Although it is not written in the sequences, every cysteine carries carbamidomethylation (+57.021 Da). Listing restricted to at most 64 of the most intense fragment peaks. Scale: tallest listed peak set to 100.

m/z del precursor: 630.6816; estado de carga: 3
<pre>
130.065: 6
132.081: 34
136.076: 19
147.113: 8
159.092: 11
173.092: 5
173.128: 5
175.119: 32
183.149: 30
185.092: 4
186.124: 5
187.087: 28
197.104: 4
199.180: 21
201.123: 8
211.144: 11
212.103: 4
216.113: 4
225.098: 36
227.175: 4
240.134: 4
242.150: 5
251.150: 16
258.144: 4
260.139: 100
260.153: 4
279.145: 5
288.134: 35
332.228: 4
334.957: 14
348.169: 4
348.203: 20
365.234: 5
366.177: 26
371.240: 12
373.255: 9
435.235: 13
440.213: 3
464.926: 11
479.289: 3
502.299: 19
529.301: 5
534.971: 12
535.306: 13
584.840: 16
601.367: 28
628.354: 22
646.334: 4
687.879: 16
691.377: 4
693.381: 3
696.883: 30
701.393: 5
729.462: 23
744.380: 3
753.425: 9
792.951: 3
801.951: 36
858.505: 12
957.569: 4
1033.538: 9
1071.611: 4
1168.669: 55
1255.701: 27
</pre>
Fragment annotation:
mz,ion
175.119,y1+
373.255,y3+
502.299,y4+
601.367,y5+
729.462,y6+
365.234,y6++
858.505,y7+
957.569,y8+
479.289,y8++
1071.611,y9+
1168.669,y10+
584.840,y10++
1255.701,y11+
628.354,y11++
696.883,y12++
753.425,y13++
801.951,y14++
534.971,y14+++
288.134,b2+
687.879,y12-H2O++
792.951,y14-H2O++
260.139,a2+
183.149,internal PL-CO
185.092,internal SP
197.104,internal HS-CO
211.144,internal PL
212.103,internal PN
225.098,internal HS
240.134,internal EK-H2O
251.150,internal LH
258.144,internal EK
348.203,internal PLH
435.235,internal PLHS
440.213,internal PNVE
646.334,internal PLHSPN
159.092,imm W
535.306,y14+++ 13C
Call: TWPLHSPNVEKVEVVR
Chance of being right: 0.99
Modifications: none | Formula: C86H136N24O24 | Precursor mass error: +3.7 ppm | Bonds covered: 13 of 15 | Organism: Roseburia intestinalis | Order not fixed by the main ion series: T1-W2

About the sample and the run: The biological material was derived from Roseburia intestinalis L1-82. Recorded for this sample: strain: L1-82; genome: PRJNA30005; medium: YCFA with 0.5% acetylated galactoglucomannan; time: mid-exponential phase. The enzyme used for digestion was trypsin. Run on Q Exactive, fragmented with HCD.